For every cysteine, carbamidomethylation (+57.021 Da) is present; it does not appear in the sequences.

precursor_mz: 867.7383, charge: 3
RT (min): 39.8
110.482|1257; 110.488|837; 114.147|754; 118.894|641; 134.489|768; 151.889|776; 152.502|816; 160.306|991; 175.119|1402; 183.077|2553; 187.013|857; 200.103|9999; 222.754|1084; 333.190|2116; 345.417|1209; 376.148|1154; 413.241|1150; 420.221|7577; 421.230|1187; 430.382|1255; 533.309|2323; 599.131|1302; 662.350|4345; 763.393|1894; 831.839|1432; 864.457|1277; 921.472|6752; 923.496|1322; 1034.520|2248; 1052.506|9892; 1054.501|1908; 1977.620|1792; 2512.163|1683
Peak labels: y(1) = 175.119, b(2)-NH3 = 183.077, b(2) = 200.103, y(3) = 333.190, y(4) = 420.221, y(5) = 533.309, y(6) = 662.350, y(7) = 763.393, y(8) = 864.457, y(9) = 921.472, y(10) = 1052.506, y(24)-NH3 = 2512.163
Best candidate: AQITSSDAMSSQQNVMGTTEISSAR with an M+1 precursor
Estimated probability: 0.90
Modifications: none | Elemental formula: C102H174N32O43S2 | Calculated monoisotopic mass: 2599.1854 Da | Matched intensity: 68% | Bonds covered: 10 of 24 | From protein: Alsin (ALS2, Q96Q42) | Position in protein: 310-334 | Precursor neutral mass: 2600.193 Da (M+1 peak)

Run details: The biological material was derived from Homo sapiens. Note that fragmentation was by HCD.